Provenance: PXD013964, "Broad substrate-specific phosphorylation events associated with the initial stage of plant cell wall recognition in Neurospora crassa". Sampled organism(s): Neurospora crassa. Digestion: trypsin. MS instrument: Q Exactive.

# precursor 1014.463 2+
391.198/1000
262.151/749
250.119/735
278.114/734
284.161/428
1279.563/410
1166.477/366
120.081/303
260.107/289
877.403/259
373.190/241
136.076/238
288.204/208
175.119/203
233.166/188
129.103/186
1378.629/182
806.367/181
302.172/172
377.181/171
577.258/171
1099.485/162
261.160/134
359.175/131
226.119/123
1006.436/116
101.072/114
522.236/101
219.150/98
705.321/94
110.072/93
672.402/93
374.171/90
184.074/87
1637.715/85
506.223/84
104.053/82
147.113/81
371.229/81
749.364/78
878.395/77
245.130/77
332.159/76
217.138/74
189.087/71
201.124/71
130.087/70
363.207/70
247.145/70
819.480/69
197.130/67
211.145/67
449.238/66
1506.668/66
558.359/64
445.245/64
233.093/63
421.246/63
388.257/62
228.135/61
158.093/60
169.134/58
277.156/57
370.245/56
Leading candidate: NYIMQVIC[+57.0215]EATQAEDSR (high, 99%)
Elemental formula: C83H134N24O31S2
Calculated mass: 2026.9088 Da
Backbone bonds with an ion: 15 of 16
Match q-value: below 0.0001
Explained peaks:
101.072	immonium Q
104.053	immonium M
136.076	immonium Y
158.093	y1-NH3
175.119	y1
217.138	internal-IM-CO
228.135	internal-QV
245.130	internal-IM
250.119	a2
260.107	b2-H2O
262.151	y2
277.156	internal-YI
278.114	b2
359.175	internal-MQV
363.207	a3
373.190	b3-H2O
374.171	b3-NH3
377.181	y3
391.198	b3
506.223	y4
522.236	b4
577.258	y5
705.321	y6
749.364	b6
806.367	y7
877.403	y8
1006.436	y9
1166.477	y10
1279.563	y11
1378.629	y12
1506.668	y13
1637.715	y14